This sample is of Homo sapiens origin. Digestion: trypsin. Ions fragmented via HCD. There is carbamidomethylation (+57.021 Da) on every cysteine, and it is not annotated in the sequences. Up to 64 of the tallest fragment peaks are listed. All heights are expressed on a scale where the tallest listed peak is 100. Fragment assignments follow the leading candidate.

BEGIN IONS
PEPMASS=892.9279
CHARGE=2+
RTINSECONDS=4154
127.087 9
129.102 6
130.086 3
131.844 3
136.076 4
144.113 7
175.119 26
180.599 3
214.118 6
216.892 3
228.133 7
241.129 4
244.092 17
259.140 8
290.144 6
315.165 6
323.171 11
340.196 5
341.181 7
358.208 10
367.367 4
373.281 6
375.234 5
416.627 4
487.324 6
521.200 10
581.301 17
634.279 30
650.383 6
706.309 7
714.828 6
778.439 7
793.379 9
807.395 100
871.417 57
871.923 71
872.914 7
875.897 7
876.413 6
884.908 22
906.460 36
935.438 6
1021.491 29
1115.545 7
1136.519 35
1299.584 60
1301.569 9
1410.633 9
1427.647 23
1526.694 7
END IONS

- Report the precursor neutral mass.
  1783.841 Da [(m/z − 1.00728) × 2].

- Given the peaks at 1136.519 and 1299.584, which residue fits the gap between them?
  Gap of 163.065 observed, consistent with residue mass 163.063 for tyrosine (Y).

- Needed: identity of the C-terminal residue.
  Arginine (R)

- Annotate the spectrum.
  m/z 807.40: y6
m/z 1299.58: y10
m/z 906.46: y7
m/z 1136.52: y9
m/z 1021.49: y8
m/z 175.12: y1
m/z 1427.65: y11
m/z 581.30: y4
m/z 358.21: b3
m/z 1410.63: y11-NH3
m/z 259.14: b2
m/z 228.13: VQ internal
m/z 1526.69: y12
m/z 341.18: b3-NH3
m/z 144.11: a1
m/z 315.17: SVQ internal
m/z 290.14: y2
m/z 340.20: b3-H2O
m/z 136.08: imm Y
m/z 241.13: b2-H2O

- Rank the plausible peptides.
  (carb)-KSVQYDDVPEYKDR (confidence 99%)